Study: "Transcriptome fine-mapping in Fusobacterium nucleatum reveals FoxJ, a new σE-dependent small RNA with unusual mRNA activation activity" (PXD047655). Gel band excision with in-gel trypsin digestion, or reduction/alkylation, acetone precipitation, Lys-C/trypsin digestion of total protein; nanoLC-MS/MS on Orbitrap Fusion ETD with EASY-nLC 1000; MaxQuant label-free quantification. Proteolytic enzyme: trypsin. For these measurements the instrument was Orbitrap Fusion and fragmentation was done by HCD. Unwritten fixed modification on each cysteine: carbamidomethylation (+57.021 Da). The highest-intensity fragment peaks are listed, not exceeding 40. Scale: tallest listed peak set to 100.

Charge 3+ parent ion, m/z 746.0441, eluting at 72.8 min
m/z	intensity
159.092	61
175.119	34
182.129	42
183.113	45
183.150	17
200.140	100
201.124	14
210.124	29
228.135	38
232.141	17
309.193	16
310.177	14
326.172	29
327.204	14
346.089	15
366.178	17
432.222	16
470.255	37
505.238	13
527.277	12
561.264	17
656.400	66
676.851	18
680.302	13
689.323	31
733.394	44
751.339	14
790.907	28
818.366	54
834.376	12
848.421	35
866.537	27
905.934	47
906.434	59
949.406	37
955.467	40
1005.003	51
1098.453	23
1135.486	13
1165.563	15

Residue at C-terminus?
Arginine [R].

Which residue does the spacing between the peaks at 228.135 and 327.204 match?
Gap of 99.069 observed, consistent with residue mass 99.068 for valine (V).

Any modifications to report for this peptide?
None.

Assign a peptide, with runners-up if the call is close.
QVVVDDDIAVENSTYTVGRR
Confidence in the match: 0.99

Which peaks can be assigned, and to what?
{"y1": 175.12, "internal-TV-H2O": 183.11, "a2": 200.14, "internal-TV": 201.12, "b2-H2O": 210.12, "b2": 228.14, "b3-H2O": 309.19, "b3-NH3": 310.18, "b3": 327.20, "internal-DDD": 346.09, "y8(2+)": 470.26, "y9(2+)": 527.28, "y12(2+)": 676.85, "y13(2+)": 733.39, "y14(2+)": 790.91, "y15(2+)": 848.42, "y16(2+)": 905.93, "y16(2+) 13C": 906.43, "b9": 955.47, "y18(2+)": 1005.00}
Likely also present: EVHEGQATMDWMEQEQER (3+, m/z 744.98): b3 366.18, y3 432.22, y4 561.26, b6 680.30, y5 689.32, b7 751.34, y6 818.37, y7 949.41, b10 1098.45, y8 1135.49